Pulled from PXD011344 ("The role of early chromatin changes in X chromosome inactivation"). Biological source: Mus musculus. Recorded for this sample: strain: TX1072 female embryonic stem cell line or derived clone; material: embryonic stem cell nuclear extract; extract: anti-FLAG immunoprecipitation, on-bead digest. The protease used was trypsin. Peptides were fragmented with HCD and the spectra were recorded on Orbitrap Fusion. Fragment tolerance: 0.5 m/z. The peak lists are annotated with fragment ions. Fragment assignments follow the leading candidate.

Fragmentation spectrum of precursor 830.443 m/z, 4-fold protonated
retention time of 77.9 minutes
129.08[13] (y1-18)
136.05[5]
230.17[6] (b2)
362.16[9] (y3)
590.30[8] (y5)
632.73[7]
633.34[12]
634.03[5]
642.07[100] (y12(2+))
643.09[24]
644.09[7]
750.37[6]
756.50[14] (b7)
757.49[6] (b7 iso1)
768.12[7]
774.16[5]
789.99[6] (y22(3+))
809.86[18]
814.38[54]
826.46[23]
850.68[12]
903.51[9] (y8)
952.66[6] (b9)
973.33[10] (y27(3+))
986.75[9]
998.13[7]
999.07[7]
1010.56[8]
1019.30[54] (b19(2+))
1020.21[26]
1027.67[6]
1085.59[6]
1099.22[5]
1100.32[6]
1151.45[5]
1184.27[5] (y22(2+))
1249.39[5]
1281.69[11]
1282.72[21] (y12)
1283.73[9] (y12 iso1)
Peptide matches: {"TKDGQILPVPNVVVRDVAC[+31.9898]GANHTLVLDSQK": "very weak, 35%"}
Measured neutral mass: 3317.743 Da